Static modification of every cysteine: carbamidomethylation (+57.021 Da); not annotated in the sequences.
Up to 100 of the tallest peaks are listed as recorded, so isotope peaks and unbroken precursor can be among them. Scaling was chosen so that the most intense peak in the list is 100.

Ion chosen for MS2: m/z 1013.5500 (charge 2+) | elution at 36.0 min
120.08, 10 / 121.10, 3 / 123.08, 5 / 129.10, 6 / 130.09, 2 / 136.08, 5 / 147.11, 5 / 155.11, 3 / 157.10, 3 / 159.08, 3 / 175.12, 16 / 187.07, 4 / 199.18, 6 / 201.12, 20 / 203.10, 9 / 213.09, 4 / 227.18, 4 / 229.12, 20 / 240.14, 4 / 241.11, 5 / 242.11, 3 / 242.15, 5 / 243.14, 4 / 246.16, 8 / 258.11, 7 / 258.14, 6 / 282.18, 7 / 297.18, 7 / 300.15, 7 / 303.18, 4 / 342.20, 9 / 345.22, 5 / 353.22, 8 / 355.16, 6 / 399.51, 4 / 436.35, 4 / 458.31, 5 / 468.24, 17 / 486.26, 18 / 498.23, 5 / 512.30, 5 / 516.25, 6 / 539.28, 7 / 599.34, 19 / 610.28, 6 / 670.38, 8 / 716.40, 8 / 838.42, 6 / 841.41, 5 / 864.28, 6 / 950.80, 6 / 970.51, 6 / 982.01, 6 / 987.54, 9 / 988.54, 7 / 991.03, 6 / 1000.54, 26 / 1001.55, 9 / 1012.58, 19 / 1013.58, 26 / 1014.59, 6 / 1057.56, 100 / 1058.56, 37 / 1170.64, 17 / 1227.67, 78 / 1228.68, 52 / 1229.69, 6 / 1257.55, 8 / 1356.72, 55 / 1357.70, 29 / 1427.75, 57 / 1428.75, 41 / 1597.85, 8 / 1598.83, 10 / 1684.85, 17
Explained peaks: int EG-CO at 159.08, y(1) at 175.12, int EG at 187.07, int LL-CO at 199.18, a(2) at 201.12, int LL at 227.18, b(2) at 229.12, int GLA at 242.15, int IE at 243.14, y(2) at 246.16, int AEG at 258.11, int LSG at 258.14, int EGL at 300.15, b(3) at 342.20, y(3) at 345.22, y(4) at 458.31, b(5)-H2O at 468.24, b(5) at 486.26, b(6) at 599.34, b(7) at 670.38, y(6) at 716.40, b(9)-H2O at 838.42, y(9) at 1000.54, y(10) at 1057.56, y(10) M+1 at 1058.56, y(11) at 1170.64, y(12) at 1227.67, y(12) M+1 at 1228.68, y(12) M+2 at 1229.69, y(13) at 1356.72, y(14) at 1427.75, y(14) M+1 at 1428.75, y(16) at 1597.85
Peptide: DLLSGLAEGLGGNIEQ[Deamidated]LVAR
Estimated confidence: highly likely, 95%
Alternative assignments: none close
Mods: deamidation on Q16
Theoretical neutral mass: 2025.0742 Da
Intensity explained: 69%
Bonds covered: 15 of 19
Protein's organism: Homo sapiens

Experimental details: Sample organism: Homo sapiens. Experimental condition: run type: fraction series; strain: HEK293; material: cells; fraction: 04. Fragmentation by HCD.